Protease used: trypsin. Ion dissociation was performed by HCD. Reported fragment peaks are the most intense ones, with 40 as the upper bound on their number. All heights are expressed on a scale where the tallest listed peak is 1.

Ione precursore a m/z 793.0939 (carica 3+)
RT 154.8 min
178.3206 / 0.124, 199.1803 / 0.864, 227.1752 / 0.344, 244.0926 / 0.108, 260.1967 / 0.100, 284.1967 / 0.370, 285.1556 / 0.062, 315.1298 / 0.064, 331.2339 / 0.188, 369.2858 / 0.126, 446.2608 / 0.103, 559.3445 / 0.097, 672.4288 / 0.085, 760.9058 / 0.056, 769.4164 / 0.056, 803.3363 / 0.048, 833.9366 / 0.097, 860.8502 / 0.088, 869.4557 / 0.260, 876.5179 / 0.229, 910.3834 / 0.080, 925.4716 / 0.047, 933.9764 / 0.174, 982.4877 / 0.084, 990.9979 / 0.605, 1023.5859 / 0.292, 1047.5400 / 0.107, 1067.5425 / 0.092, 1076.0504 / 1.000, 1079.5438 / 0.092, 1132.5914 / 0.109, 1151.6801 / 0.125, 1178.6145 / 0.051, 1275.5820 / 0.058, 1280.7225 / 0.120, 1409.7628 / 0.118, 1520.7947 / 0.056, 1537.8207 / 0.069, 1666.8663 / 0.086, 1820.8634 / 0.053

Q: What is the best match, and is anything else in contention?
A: LLGINEAEQEEKFGFLLDALK
Probability correct: 0.99

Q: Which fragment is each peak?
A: 260.1967 [y2], 331.2339 [y3], 446.2608 [y4], 559.3445 [y5], 672.4288 [y6], 876.5179 [y8], 1023.5859 [y9], 1151.6801 [y10], 1280.7225 [y11], 1409.7628 [y12], 1537.8207 [y13], 769.4164 [y13 2+], 1666.8663 [y14], 833.9366 [y14 2+], 869.4557 [y15 2+], 933.9764 [y16 2+], 990.9979 [y17 2+], 1047.5400 [y18 2+], 1076.0504 [y19 2+], 1132.5914 [y20 2+], 227.1752 [b2], 284.1967 [b3], 1520.7947 [y13-NH3], 760.9058 [y13-NH3 2+], 925.4716 [y16-NH3 2+], 982.4877 [y17-NH3 2+], 1067.5425 [y19-NH3 2+], 1079.5438 [b10-H2O], 199.1803 [a2], 244.0926 [int(NE)], 285.1556 [int(GIN)], 315.1298 [int(NEA)]

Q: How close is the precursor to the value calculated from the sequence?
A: The mass error is +0.9 ppm, as the calculated m/z is 793.0932.

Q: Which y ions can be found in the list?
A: y2, y3, y4, y5, y6, y8, y9, y10, y11, y12, y13, y14, y15, y16, y17, y18, y19 and y20.